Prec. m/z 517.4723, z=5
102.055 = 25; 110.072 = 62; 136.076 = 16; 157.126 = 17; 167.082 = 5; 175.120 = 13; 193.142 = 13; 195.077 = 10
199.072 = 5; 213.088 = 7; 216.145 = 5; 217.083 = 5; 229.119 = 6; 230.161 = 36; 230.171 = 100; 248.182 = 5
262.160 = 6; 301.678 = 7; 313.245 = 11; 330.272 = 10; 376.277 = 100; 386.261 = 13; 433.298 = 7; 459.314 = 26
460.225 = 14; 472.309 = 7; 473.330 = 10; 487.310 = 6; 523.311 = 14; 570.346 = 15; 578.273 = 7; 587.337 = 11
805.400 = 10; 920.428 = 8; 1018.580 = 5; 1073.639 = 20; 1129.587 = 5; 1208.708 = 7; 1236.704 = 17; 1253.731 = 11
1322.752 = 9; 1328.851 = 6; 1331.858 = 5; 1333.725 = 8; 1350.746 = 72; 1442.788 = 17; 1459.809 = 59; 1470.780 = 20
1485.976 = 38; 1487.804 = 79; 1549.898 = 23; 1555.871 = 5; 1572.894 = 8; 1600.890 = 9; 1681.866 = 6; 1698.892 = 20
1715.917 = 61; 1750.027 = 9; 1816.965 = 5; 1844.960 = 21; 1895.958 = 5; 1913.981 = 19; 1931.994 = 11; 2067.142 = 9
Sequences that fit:
  NK(+229.16)DEK(+229.16)YNHIDESEM(+15.99)K(+229.16) - 99%
PTMs: a TMT 6/10/11-plex tag on K2, a TMT 6/10/11-plex tag on K5, oxidation on M14 and a TMT 6/10/11-plex tag on K15
Formula: C102[13C]12H182N25[15N]3O37S
Calculated mass: 2582.3255 Da
Precursor error: -0.1 ppm
Intensity explained: 73%
Backbone bonds with an ion: 12 of 14
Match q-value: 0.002
Protein: Heat shock protein 105 kDa (HSPH1, Q92598)
Location: 735-749
Organism: Homo sapiens
Fragment assignments: 102.055: E immonium | 110.072: H immonium | 136.076: Y immonium | 199.072: ES-H2O internal | 217.083: ES internal | 229.119: ID internal | 230.161: y(2)-CH4SO(2+) | 230.171: whole tag | 262.160: y(2)(2+) | 376.277: y(1) | 459.314: y(2)-CH4SO | 472.309: b(2) | 487.310: EK(+229.16) internal | 523.311: y(2) | 587.337: b(3) | 1073.639: b(5) | 1208.708: a(6) | 1236.704: b(6) | 1322.752: a(7) | 1333.725: b(7)-NH3 | 1350.746: b(7) | 1459.809: a(8) | 1470.780: b(8)-NH3 | 1487.804: b(8) | 1572.894: a(9) | 1600.890: b(9) | 1698.892: b(10)-NH3 | 1715.917: b(10) | 1816.965: a(11) | 1844.960: b(11) | 1913.981: b(12)-H2O | 1931.994: b(12)

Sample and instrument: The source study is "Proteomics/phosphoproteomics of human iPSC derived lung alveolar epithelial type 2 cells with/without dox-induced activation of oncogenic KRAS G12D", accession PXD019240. Taxonomy: Homo sapiens. Protease for the digest: trypsin. MS instrument: Q Exactive HF-X. Charge deconvolution was applied to those fragments whose charge was readable.